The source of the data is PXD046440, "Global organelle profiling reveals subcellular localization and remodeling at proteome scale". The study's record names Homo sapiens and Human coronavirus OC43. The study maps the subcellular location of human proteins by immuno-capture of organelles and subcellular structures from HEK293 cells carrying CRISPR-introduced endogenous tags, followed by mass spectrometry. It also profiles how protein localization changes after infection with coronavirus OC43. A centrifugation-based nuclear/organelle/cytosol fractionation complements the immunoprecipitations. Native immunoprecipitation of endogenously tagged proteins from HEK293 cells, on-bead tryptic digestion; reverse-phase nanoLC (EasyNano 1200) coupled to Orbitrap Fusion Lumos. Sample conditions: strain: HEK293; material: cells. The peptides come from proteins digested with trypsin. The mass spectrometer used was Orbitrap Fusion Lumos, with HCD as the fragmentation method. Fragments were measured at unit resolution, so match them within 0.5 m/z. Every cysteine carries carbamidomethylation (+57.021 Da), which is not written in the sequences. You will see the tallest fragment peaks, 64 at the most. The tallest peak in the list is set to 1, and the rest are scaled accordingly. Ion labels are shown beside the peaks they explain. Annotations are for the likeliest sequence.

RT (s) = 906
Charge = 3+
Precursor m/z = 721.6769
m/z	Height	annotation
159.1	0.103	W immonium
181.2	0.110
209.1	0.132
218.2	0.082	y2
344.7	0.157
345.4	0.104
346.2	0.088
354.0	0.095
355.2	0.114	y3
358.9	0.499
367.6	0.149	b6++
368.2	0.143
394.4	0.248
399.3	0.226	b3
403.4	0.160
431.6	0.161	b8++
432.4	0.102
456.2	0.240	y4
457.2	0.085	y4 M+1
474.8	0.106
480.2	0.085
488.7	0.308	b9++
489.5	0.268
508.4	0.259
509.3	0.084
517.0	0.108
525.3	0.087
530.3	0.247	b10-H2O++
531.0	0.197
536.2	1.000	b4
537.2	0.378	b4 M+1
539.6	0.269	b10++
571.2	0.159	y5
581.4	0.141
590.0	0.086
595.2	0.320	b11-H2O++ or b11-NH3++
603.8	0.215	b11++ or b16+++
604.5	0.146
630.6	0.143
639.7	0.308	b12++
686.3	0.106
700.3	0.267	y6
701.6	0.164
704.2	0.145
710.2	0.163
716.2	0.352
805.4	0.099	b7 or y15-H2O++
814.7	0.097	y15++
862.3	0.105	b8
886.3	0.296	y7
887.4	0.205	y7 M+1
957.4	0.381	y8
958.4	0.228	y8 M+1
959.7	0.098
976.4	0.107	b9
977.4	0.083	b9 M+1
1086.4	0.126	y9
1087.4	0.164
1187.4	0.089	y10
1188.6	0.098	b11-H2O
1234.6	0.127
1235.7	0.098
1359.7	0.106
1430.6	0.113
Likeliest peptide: RIEHPTAGNTEAWEDTHAK, very strong, 99%
PTMs: none | Error: -2.4 ppm | From protein: Neurofibromin (NF1, P21359) | Residues: 765-783 | Organism: Homo sapiens